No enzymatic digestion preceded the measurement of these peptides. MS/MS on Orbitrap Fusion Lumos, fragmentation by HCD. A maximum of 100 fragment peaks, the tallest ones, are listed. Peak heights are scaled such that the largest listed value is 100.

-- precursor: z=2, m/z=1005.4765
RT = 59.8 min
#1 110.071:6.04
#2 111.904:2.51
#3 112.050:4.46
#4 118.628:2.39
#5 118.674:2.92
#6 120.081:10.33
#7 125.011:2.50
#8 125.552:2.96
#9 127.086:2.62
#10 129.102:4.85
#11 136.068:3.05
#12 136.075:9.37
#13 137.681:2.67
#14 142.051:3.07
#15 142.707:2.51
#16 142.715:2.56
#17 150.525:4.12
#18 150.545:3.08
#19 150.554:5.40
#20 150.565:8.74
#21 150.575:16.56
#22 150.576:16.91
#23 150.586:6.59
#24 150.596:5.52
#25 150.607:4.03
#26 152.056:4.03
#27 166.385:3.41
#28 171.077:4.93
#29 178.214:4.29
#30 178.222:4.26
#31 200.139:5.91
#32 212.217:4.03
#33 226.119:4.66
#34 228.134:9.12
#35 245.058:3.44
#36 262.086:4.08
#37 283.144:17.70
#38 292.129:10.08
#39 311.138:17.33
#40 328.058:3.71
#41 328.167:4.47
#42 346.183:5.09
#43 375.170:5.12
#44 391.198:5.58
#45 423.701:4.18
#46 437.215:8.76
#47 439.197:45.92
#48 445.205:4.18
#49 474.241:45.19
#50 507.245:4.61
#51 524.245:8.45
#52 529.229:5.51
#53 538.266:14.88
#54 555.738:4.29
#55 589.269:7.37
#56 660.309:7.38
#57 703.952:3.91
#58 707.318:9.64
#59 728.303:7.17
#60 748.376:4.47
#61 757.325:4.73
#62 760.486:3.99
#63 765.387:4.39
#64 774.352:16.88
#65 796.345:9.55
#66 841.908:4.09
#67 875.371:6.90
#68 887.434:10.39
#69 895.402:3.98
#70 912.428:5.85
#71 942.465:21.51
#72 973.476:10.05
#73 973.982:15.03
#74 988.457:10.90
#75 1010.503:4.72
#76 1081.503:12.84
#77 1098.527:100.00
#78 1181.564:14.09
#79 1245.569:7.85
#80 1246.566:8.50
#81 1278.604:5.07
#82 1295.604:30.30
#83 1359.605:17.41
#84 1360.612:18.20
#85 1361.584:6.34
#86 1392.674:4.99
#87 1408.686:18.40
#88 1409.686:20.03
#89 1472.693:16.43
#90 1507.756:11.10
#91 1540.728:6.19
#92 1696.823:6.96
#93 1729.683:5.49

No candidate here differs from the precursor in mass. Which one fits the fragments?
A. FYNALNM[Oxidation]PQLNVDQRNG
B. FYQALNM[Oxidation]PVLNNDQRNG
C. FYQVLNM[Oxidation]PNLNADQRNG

C

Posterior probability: 0.99
Peak identities: 346.183 y3+; 474.241 y4+; 589.269 y5+; 660.309 y6+; 774.352 y7+; 887.434 y8+; 1098.527 y10+; 1245.569 y11+; 1359.605 y12+; 1472.693 y13+; 311.138 b2+; 439.197 b3+; 538.266 b4+; 765.387 b6+; 912.428 b7+; 757.325 y7-NH3+; 1081.503 y10-NH3+; 1181.564 y11-CH4SO+; 1295.604 y12-CH4SO+; 1408.686 y13-CH4SO+; 1507.756 y14-CH4SO+; 895.402 b7-NH3+; 283.144 a2+; 973.476 parent-CH4SO++; 200.139 internal-QV-CO; 228.134 internal-QV; 262.086 internal-NM[Oxidation]; 292.129 internal-YQ; 375.170 internal-LNM[Oxidation]; 391.198 internal-YQV; 120.081 imm(F); 136.075 imm(Y); 973.982 parent-CH4SO++ iso1; 1246.566 y11+ iso1; 1360.612 y12+ iso1; 1409.686 y13-CH4SO+ iso1